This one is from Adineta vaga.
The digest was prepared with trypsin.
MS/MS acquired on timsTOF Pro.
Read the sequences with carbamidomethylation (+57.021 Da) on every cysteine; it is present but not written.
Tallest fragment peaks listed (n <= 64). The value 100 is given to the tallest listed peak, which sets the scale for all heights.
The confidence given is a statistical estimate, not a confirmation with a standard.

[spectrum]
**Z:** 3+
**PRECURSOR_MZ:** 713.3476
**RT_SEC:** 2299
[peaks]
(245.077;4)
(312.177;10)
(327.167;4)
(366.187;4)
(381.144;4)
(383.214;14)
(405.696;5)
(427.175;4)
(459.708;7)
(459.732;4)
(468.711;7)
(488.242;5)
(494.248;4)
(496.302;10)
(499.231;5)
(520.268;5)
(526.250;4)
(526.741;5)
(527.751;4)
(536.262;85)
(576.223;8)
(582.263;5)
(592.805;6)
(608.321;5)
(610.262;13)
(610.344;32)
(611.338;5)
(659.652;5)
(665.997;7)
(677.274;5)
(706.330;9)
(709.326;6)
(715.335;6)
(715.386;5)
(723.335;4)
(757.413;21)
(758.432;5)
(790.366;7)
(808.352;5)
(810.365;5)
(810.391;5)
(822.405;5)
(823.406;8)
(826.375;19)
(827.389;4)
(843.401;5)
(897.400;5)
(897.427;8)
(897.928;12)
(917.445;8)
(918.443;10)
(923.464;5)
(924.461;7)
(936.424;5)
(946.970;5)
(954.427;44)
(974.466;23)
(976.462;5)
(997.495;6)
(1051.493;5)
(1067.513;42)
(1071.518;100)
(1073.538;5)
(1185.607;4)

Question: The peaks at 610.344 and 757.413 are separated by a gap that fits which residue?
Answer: They sit 147.069 apart, and that matches phenylalanine (F) (residue mass 147.068).

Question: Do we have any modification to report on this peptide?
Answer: No modifications to list.

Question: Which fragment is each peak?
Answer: 312.177: y2; 383.214: y3; 496.302: y4; 610.344: y5; 757.413: y6; 917.445: y7; 974.466: y8; 1071.518: y9; 536.262: y9 2+; 592.805: y10 2+; 897.427: y15 2+; 946.970: y16 2+; 997.495: y17 2+; 826.375: b8; 954.427: b9; 1067.513: b10; 366.187: y3-NH3; 527.751: y9-NH3 2+; 327.167: b4-H2O; 808.352: b8-H2O; 936.424: b9-H2O; 468.711: b9-H2O 2+; 576.223: internal PGCFN; 897.928: y15 2+ M+1; 918.443: y7 M+1

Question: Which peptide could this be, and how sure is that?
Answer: GSTVDTHQQIPGCFNIAHR, probability 0.99

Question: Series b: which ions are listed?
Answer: b8, b9 and b10.